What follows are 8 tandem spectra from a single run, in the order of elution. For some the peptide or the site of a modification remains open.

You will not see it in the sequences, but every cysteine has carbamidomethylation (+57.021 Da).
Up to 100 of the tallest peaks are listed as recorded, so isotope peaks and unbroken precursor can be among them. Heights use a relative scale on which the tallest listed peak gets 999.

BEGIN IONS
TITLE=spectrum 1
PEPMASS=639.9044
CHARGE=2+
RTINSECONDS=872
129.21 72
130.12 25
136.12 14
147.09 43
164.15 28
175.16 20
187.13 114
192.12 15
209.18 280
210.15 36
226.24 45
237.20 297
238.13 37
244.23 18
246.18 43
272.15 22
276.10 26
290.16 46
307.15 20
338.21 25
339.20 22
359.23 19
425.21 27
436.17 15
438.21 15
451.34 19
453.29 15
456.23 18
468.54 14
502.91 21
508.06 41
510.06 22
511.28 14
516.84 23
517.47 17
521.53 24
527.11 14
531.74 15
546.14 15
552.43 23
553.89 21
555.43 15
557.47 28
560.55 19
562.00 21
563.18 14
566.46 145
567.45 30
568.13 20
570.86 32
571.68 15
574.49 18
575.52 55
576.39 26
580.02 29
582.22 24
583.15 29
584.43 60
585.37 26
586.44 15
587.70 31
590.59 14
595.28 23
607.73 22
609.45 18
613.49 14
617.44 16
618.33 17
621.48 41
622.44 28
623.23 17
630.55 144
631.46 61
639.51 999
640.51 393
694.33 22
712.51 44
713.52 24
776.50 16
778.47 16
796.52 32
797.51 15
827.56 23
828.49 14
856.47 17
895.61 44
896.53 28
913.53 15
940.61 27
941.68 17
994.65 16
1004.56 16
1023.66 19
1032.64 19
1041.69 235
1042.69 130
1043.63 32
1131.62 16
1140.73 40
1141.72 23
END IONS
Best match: HVTLDKPKIVK as its M+1 isotope
Probability correct: 99%
Modified residues: none | Explained intensity: 35% | Observed mass: 1277.794 Da (M+1 peak)
Peak labels: 147.09 y1, 246.18 y2, 359.23 y3, 584.43 y5, 712.51 y6, 827.56 y7, 940.61 y8, 1041.69 y9, 521.53 y9(2+), 1140.73 y10, 570.86 y10(2+), 237.20 b2, 338.21 b3, 451.34 b4, 694.33 b6, 1032.64 b9, 1131.62 b10, 129.21 y1-H2O, 1023.66 y9-H2O, 209.18 a2, 630.55 parent-H2O(2+), 585.37 y5 isotope, 713.52 y6 isotope, 828.49 y7 isotope, 941.68 y8 isotope, 1042.69 y9 isotope, 1141.72 y10 isotope

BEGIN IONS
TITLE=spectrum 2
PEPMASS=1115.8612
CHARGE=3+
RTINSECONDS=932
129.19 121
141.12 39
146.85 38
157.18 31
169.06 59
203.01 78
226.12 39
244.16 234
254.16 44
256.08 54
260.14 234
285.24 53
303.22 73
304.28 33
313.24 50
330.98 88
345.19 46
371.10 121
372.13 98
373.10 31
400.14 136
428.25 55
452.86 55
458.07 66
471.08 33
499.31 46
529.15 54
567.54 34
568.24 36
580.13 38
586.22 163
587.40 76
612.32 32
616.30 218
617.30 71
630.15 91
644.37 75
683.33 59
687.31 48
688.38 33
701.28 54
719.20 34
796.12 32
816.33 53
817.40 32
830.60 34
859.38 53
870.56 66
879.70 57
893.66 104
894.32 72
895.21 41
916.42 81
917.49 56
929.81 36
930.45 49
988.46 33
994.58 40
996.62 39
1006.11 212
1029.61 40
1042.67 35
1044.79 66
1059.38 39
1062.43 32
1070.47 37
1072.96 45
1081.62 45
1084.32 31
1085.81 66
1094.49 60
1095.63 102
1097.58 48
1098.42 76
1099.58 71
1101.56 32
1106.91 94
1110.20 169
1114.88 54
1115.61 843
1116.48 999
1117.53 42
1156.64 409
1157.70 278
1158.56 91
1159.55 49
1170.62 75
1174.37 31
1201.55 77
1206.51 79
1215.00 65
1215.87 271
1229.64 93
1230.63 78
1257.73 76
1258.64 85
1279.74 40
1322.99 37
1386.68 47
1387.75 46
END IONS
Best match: SDGAPASDSKPSSTEAAPSSKETPAATEAPSSTPK as its M+1 isotope
Probability correct: 99%
Modified residues: none | Explained intensity: 31% | Observed mass: 3344.562 Da (M+1 peak)
Peak labels: 244.16 y2, 345.19 y3, 616.30 y6, 687.31 y7, 816.33 y8, 917.49 y9, 988.46 y10, 1059.38 y11, 1156.64 y12, 1257.73 y13, 1386.68 y14, 893.66 y18(2+), 1322.99 y27(2+), 203.01 b2, 428.25 b5, 586.22 b7, 701.28 b8, 916.42 b10, 1044.79 b22(2+), 226.12 y2-H2O, 568.24 b7-H2O, 400.14 a5, 260.14 b3 or y5(2+), 587.40 b7 isotope, 617.30 y6 isotope, 817.40 y8 isotope, 1157.70 y12 isotope, 1387.75 y14 isotope

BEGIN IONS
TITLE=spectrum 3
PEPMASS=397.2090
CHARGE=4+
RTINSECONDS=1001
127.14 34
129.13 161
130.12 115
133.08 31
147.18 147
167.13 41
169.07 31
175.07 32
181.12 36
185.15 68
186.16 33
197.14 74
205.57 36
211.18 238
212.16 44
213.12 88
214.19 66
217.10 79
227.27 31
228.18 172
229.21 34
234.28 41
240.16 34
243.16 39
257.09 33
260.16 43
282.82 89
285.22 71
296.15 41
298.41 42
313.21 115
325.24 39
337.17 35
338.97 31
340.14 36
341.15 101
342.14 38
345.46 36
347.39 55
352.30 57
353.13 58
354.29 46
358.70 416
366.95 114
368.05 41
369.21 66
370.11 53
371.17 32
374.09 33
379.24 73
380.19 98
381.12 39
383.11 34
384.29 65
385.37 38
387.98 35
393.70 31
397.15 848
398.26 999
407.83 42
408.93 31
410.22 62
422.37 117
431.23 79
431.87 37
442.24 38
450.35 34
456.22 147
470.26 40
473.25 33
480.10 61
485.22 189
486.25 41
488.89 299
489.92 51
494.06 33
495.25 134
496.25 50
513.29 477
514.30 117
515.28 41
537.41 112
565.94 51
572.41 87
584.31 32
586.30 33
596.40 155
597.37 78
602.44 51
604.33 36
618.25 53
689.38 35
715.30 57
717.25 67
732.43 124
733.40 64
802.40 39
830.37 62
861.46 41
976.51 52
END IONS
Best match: ARIN[Deamidated]GPDECGRVIK
Probability correct: 95%
Modified residues: deamidation on N4 | Precursor mass error: +1.7 ppm | Explained intensity: 37% | Observed mass: 1584.807 Da
Peak labels: 147.18 y1, 260.16 y2, 572.41 y5, 732.43 y6, 366.95 y6(2+), 861.46 y7, 431.23 y7(2+), 976.51 y8, 488.89 y8(2+), 537.41 y9(2+), 358.70 y9(3+), 565.94 y10(2+), 228.18 b2, 341.15 b3, 456.22 b4, 513.29 b5, 129.13 y1-H2O, 243.16 y2-NH3, 211.18 b2-NH3, 495.25 b5-H2O, 313.21 a3, 514.30 b5 isotope, 733.40 y6 isotope

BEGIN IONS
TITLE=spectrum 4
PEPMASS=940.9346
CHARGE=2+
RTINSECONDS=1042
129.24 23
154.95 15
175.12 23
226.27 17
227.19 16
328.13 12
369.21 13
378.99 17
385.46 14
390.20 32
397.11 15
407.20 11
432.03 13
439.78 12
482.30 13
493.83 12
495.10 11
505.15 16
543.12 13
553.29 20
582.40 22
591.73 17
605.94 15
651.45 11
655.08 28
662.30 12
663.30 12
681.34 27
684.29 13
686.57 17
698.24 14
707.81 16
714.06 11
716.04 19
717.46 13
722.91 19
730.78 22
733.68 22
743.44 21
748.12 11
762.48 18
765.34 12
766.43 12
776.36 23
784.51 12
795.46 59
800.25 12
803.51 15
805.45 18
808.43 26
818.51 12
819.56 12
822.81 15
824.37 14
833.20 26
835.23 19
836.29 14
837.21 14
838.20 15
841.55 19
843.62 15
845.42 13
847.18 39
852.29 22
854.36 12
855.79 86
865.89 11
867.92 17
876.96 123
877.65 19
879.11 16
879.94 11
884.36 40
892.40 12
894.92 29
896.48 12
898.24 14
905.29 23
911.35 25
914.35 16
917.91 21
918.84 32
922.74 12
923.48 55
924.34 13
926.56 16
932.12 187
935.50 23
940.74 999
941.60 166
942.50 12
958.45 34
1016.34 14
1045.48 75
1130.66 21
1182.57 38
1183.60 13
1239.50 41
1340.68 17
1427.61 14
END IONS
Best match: LGPEGSTGHSYNQYSQR
Probability correct: 99%
Modified residues: none | Precursor mass error: +5.2 ppm | Explained intensity: 25% | Observed mass: 1879.855 Da
Peak labels: 175.12 y1, 390.20 y3, 553.29 y4, 681.34 y5, 795.46 y6, 958.45 y7, 1045.48 y8, 1182.57 y9, 1239.50 y10, 1340.68 y11, 1427.61 y12, 855.79 y15(2+), 884.36 y16(2+), 397.11 b4, 923.48 b10, 663.30 y5-H2O, 818.51 b9-H2O, 369.21 a4, 808.43 a9, 932.12 parent-H2O(2+), 924.34 b10 isotope

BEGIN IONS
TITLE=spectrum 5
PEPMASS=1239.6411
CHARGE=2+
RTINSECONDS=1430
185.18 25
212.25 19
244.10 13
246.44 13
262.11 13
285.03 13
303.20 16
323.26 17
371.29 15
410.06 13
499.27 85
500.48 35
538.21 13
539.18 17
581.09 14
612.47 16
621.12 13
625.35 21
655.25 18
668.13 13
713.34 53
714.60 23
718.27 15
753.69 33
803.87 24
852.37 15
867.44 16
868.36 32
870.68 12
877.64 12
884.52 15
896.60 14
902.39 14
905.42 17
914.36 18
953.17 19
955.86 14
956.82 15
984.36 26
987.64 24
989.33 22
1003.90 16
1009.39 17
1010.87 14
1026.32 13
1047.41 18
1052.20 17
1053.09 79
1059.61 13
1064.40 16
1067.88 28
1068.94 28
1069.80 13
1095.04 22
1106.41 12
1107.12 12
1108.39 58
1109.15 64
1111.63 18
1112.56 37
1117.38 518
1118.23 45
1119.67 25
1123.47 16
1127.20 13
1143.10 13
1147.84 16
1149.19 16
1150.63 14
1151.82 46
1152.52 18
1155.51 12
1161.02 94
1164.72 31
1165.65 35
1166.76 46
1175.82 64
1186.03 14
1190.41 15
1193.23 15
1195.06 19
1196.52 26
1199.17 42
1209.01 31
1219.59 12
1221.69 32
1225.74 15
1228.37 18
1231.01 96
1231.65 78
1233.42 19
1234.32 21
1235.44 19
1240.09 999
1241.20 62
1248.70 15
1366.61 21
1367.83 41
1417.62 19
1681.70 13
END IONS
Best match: SASPPQSQSKLSDSYSNTLPVRK as its M+1 isotope
Probability correct: 95%
Modified residues: none | Explained intensity: 10% | Observed mass: 2477.268 Da (M+1 peak)
Peak labels: 303.20 y2, 499.27 y4, 612.47 y5, 713.34 y6, 914.36 y8, 1164.72 y10, 1366.61 y12, 655.25 b7, 1111.63 b11, 852.37 b9-H2O, 1231.01 parent-NH3(2+)

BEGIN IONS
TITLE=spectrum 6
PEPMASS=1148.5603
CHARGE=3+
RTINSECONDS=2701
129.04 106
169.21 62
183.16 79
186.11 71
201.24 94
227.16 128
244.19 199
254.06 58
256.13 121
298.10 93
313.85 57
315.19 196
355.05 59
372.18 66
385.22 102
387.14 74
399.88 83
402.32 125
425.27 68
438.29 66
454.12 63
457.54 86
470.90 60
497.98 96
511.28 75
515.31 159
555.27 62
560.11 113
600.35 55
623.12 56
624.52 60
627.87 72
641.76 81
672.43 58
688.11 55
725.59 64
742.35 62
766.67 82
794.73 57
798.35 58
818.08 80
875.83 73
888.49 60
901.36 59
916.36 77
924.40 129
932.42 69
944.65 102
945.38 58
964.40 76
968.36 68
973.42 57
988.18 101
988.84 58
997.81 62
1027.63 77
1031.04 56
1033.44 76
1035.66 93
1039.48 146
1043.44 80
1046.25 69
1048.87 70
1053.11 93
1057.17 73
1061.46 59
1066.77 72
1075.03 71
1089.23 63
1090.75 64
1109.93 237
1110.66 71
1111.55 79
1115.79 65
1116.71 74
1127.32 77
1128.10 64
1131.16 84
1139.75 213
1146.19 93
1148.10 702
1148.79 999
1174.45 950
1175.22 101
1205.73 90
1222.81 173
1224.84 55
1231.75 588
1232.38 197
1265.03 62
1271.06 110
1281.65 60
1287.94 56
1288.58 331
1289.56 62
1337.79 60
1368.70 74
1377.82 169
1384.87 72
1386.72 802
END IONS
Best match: LSAQDSAPVLN[Deamidated]GASGPDSEDYSPWAERKAAQPK
Probability correct: 50%
Lower-ranked matches: LSAQDSAPVLNGASGPDSEDYSPWAERKAAQPK as its M+1 isotope (40%)
Either deamidation, or the instrument picked a heavier isotope.
Observed mass: 3442.659 Da
Peak labels (first sequence): 244.19 y2, 372.18 y3, 798.35 y7, 399.88 y7(2+), 1281.65 y11, 1368.70 y12, 766.67 y13(2+), 888.49 y15(2+), 1066.77 y19(2+), 1109.93 y20(2+), 1174.45 y22(2+), 1231.75 y23(2+), 1288.58 y24(2+), 1337.79 y25(2+), 201.24 b2, 515.31 b5, 129.04 y1-H2O, 227.16 y2-NH3, 425.27 y4-H2O, 183.16 b2-H2O, 254.06 b3-H2O, 964.40 b10-H2O

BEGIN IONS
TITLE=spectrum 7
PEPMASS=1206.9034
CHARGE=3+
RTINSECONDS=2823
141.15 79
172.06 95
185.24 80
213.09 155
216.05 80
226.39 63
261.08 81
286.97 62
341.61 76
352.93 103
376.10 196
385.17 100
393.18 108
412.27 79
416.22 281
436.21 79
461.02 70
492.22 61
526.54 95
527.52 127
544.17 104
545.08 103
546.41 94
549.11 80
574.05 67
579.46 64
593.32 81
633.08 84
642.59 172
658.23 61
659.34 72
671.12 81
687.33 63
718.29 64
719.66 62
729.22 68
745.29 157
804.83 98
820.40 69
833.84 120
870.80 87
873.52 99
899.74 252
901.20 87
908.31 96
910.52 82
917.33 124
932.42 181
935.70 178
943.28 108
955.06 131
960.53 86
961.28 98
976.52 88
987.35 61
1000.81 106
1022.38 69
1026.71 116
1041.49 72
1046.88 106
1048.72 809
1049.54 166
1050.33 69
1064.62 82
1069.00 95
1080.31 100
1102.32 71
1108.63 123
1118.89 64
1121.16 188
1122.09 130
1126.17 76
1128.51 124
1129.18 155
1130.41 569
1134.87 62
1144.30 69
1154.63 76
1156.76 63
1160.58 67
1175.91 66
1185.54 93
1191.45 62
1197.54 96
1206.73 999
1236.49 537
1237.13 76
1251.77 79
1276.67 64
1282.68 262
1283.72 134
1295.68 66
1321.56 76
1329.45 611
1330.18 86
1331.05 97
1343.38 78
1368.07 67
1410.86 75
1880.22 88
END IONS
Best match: TNPDYLGSLGEPDYPGAQGNTTSPGPSAKSNQPGSR as its M+1 isotope
Probability correct: 80%
Lower-ranked matches: TNPDYLGSLGEPDYPGAQGN[Deamidated]TTSPGPSAKSNQPGSR (5%)
Either deamidation, or the instrument picked a heavier isotope.
Observed mass: 3617.688 Da (M+1 peak)
Peak labels (first sequence): 416.22 y4, 544.17 y5, 658.23 y6, 745.29 y7, 873.52 y8, 1128.51 y11, 1185.54 y12, 593.32 y12(2+), 1282.68 y13, 1048.72 y22(2+), 1130.41 y23(2+), 1329.45 y27(2+), 1134.87 y34(3+), 216.05 b2, 961.28 b9, 687.33 b6-NH3, 820.40 a8, 1236.49 y25(2+) or b25-H2O(2+), 1283.72 y13 isotope

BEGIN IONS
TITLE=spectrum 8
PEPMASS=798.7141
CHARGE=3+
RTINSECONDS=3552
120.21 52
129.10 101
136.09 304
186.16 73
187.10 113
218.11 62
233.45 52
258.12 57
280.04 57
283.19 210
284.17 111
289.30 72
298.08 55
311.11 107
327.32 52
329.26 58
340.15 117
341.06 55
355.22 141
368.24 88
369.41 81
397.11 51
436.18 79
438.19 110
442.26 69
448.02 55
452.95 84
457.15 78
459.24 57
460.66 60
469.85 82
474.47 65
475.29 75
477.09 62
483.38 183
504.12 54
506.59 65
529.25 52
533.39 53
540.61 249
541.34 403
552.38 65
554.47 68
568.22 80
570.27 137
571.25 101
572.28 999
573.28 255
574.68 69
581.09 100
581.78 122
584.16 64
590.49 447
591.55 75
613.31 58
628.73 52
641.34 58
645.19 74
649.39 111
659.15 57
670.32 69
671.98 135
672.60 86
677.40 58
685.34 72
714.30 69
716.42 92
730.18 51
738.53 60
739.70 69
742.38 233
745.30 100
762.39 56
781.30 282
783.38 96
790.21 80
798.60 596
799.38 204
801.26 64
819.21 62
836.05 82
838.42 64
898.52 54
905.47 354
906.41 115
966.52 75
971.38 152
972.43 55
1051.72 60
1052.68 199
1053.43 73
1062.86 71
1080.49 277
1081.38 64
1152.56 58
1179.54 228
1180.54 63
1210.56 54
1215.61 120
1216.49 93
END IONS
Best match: DSHHPASSFNVYFYGIPQ[Deamidated]GAKA
Probability correct: 95%
Modified residues: deamidation on Q18 | Precursor mass error: +5.3 ppm | Explained intensity: 39% | Observed mass: 2393.120 Da
Peak labels: 218.11 y2, 289.30 y3, 475.29 y5, 572.28 y6, 685.34 y7, 742.38 y8, 905.47 y9, 1052.68 y10, 1215.61 y11, 340.15 b3, 966.52 b9, 1080.49 b10, 1179.54 b11, 590.49 b11(2+), 671.98 b12(2+), 745.30 b13(2+), 459.24 b4-H2O, 714.30 b7-H2O, 120.21 Imm-F, 136.09 Imm-Y, 573.28 y6 isotope, 906.41 y9 isotope, 1081.38 b10 isotope, 1180.54 b11 isotope, 1216.49 y11 isotope

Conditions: The sample is from Sus scrofa domesticus. The study asks which proteins in seminal plasma extracellular vesicles relate to sperm motility in boars. Eight Duroc boars were split into high and low sperm motility groups (four each), and vesicle proteomes were compared by label-free LC-MS/MS alongside whole-transcriptome sequencing. Extracellular vesicles isolated by differential ultracentrifugation and 0.22 µm filtration; lysed in 8 M urea, trypsin digested; nano-LC C18 75 min gradient on UltiMate 3000 coupled to Orbitrap Fusion Lumos, positive mode, data-dependent acquisition. Experimental condition: strain: Duroc; material: seminal plasma extracellular vesicles; method: nano-LC C18, Orbitrap Fusion Lumos, positive mode, data-dependent acquisition. Digestion: trypsin. The peptide ions were fragmented by HCD. The fragment scans are low resolution (about ±0.5 m/z).